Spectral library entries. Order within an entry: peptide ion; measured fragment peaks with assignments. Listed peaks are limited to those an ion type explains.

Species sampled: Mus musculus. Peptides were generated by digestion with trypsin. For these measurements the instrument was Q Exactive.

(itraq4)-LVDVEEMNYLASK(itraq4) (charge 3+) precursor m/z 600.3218
(102.06,212)(imm(E))  (104.05,180)(imm(M))  (136.08,705)(imm(Y))
(145.11,413)(tag ion)  (230.20,143)(a1)  (258.19,391)(b1)
(291.21,999)(y1)  (357.26,320)(b2)  (378.25,428)(y2)
(449.28,703)(y3)  (472.29,389)(b3)  (562.37,342)(y4)
(571.36,212)(b4)  (700.40,317)(b5)  (725.44,108)(y5)
(829.44,570)(b6)  (960.48,152)(b7)  (1074.52,112)(b8)
Estimated confidence: confident

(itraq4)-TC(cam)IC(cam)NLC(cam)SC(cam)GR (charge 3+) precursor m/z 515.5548
(133.04,403)(imm(C(cam)))  (145.11,192)(tag ion)  (158.09,117)(y1-NH3)
(175.12,333)(y1)  (232.14,158)(y2)  (246.16,107)(b1)
(248.07,106)(int. C(cam)S)  (275.08,77)(int. C(cam)N)  (375.14,121)(y3-NH3)
(378.19,68)(a2)  (388.16,70)(int. IC(cam)N)  (392.17,168)(y3)
(406.19,676)(b2)  (479.20,904)(y4)  (491.28,196)(a3)
(519.27,609)(b3)  (622.21,114)(y5-NH3)  (639.23,999)(y5)
(679.30,201)(b4)  (752.32,139)(y6)  (793.35,488)(b5)
(866.36,104)(y7)
Estimated confidence: confident

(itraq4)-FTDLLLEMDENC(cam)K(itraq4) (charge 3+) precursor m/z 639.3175
(102.06,84)(imm(E))  (104.05,77)(imm(M))  (145.11,66)(tag ion)
(215.14,47)(int. LE-CO)  (217.08,28)(int. TD)  (219.08,15)(int. MD-CO)
(243.13,84)(int. LE)  (245.08,69)(int. DE)  (247.07,52)(int. MD)
(291.21,214)(y1)  (292.18,56)(b1)  (358.11,36)(int. EMD-H2O)
(359.12,16)(int. DEN)  (376.12,19)(int. EMD)  (393.23,28)(b2)
(433.24,15)(y2-H2O)  (434.22,23)(y2-NH3)  (451.25,284)(y2)
(490.24,24)(b3-H2O)  (508.25,950)(b3)  (548.26,64)(y3-NH3)
(565.29,247)(y3)  (593.34,101)(a4)  (603.33,17)(b4-H2O)
(621.34,999)(b4)  (676.32,121)(y4-H2O)  (677.31,69)(y4-NH3)
(694.33,184)(y4)  (706.43,80)(a5)  (716.41,17)(b5-H2O)
(734.42,689)(b5)  (791.35,19)(y5-H2O)  (792.33,56)(y5-NH3)
(809.36,296)(y5)  (847.51,117)(b6)  (922.38,23)(y6-H2O)
(923.37,35)(y6-NH3)  (940.40,164)(y6)  (976.55,60)(b7)
(1051.43,51)(y7-H2O)  (1069.44,82)(y7)  (1182.52,19)(y8)
Estimated confidence: confident